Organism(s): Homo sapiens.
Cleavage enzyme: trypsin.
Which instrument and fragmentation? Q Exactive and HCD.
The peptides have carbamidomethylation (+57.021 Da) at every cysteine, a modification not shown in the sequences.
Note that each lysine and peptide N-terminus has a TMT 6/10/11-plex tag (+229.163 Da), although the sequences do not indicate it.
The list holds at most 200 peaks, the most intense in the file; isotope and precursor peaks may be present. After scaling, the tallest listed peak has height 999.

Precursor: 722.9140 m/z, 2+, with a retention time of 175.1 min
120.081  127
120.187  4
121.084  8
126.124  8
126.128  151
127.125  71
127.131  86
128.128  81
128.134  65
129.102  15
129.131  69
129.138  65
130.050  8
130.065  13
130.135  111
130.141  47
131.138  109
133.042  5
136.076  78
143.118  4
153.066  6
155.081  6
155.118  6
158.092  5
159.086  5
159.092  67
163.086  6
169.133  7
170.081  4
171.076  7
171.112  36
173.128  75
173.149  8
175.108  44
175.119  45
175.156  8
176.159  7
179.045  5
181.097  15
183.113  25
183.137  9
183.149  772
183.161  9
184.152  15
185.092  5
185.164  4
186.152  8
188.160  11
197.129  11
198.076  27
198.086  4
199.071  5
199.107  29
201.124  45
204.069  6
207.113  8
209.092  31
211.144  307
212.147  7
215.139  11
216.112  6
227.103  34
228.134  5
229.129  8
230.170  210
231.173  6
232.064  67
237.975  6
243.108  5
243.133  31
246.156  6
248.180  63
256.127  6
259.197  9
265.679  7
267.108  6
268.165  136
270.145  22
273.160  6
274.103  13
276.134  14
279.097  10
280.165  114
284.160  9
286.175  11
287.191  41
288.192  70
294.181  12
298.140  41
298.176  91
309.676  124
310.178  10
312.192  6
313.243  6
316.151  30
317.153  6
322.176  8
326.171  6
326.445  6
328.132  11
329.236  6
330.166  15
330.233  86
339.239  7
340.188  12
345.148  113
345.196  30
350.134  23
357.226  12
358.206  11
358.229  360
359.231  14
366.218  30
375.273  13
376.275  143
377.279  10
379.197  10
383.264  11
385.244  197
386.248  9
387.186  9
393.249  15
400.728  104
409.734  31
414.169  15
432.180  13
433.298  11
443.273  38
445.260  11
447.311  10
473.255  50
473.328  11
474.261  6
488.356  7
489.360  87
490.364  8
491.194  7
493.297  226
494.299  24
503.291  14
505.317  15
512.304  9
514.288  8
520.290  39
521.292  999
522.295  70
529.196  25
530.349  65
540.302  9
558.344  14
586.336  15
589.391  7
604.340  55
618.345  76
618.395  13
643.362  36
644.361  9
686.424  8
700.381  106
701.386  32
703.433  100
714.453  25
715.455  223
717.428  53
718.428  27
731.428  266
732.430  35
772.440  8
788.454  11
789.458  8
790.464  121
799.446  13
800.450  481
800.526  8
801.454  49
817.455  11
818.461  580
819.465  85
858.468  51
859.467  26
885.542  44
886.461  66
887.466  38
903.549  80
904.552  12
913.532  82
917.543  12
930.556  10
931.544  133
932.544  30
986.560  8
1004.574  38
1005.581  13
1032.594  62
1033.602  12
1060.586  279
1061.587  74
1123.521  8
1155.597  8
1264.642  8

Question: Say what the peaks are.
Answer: 521.292 is b(3) | 183.149 is int(PL-CO) | 818.461 is b(6) | 800.450 is b(6)-H2O | 358.229 is b(2) | 211.144 is int(PL) | 1060.586 is b(8) | 731.428 is b(5) | 493.297 is a(3) | 230.170 is intact tag | 385.244 is y(4) | 126.128 is reporter ion | 268.165 is int(PIG) | 931.544 is b(7) | 790.464 is a(6) | 280.165 is int(PLS-H2O) | 130.135 is reporter ion | 131.138 is reporter ion | 703.433 is a(5) | 298.176 is int(PLS) | 127.131 is reporter ion | 330.233 is a(2) | 819.465 is b(6) iso1 | 913.532 is b(7)-H2O | 128.128 is reporter ion | 903.549 is a(7) | 136.076 is imm. Y | 618.345 is b(4) | 173.128 is int(LS-CO) | 1061.587 is b(8) iso1 | 127.125 is reporter ion | 288.192 is y(3) | 522.295 is b(3) iso1 | 129.131 is reporter ion | 129.138 is reporter ion | 128.134 is reporter ion | 1032.594 is a(8) | 801.454 is b(6)-H2O iso1 | 130.141 is reporter ion | 201.124 is int(LS) | 175.108 is y(2) | 287.191 is b(1) | 171.112 is int(IG) | 732.430 is b(5) iso1 | 227.103 is int(EP) | 243.133 is int(IE) | 209.092 is int(EP-H2O) | 932.544 is b(7) iso1 | 199.107 is int(EP-CO) | 183.113 is int(LS-H2O) | 494.299 is a(3) iso1 | 184.152 is int(PL-CO) iso1 | 330.166 is int(SIE) | 359.231 is b(2) iso1 | 1033.602 is a(8) iso1 | 340.188 is int(IEP) | 904.552 is a(7) iso1 | 215.139 is int(IE-CO) | 386.248 is y(4) iso1 | 540.302 is int(PLSIE) | 259.197 is a(1) | 126.124 is reporter ion | 514.288 is y(5) | 322.176 is int(IEP-H2O) | 212.147 is int(PL) iso1 | 231.173 is intact tag iso1 | 143.118 is int(IG-CO)

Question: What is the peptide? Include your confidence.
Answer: GAYPLSIEPIGV
Reliability: almost certain, 99%
Next best: none found

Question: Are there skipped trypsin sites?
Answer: Zero.

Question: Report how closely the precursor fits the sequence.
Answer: The expected m/z is 722.9161, making the error -2.9 ppm.